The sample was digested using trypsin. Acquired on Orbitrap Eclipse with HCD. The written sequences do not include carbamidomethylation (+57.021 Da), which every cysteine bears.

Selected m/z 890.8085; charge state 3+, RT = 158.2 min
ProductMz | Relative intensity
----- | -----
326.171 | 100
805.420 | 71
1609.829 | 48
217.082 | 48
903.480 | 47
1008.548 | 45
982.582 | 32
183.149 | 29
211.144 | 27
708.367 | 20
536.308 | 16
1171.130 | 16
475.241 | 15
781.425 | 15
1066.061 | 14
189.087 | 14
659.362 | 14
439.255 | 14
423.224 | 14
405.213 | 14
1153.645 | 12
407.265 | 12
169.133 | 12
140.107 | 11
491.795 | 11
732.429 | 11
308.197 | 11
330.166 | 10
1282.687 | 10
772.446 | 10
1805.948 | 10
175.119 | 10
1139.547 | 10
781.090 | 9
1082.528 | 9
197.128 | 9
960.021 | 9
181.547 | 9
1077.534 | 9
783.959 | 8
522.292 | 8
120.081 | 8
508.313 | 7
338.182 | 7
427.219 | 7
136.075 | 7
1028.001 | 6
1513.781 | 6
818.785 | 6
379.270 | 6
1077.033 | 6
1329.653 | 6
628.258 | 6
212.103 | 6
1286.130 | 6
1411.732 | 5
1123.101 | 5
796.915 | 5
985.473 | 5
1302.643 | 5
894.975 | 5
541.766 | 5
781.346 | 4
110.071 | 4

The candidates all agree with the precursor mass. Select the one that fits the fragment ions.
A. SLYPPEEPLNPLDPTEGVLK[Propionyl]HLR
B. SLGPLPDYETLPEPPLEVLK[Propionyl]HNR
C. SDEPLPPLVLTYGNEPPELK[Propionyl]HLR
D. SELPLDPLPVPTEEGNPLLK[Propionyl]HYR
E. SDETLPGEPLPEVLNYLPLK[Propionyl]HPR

Answer: D
b and y ions that find a matching peak: 1 for A, 2 for B, 3 for C, 21 for D and 1 for E.

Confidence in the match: fairly high
Peak assignments: 110.07 imm(H); 136.08 imm(Y); 169.13 internal-PV-CO; 175.12 y(1); 183.15 internal-LP-CO; 189.09 a(2); 197.13 internal-PV; 211.14 internal-LP; 212.10 internal-NP; 217.08 b(2); 308.20 internal-PLP; 326.17 internal-PLD; 330.17 b(3); 338.18 y(2); 407.27 internal-PLPV; 423.22 internal-PLDP; 427.22 b(4); 439.26 internal-LPLD; 475.24 y(3); 491.80 y(7)++; 522.29 b(5)-H2O; 536.31 internal-PLDPL; 628.26 internal-PTEEGN; 659.36 y(4); 772.45 y(5); 781.09 y(20)+++; 781.43 y(20)+++ isotope; 805.42 y(13)++; 818.79 y(21)+++; 894.98 y(15)-NH3++; 903.48 y(15)++; 960.02 y(16)++; 982.58 y(7); 1008.55 y(17)++; 1066.06 y(18)++; 1153.65 y(9); 1171.13 y(20)++; 1282.69 y(10); 1411.73 y(11); 1609.83 y(13); 1805.95 y(15)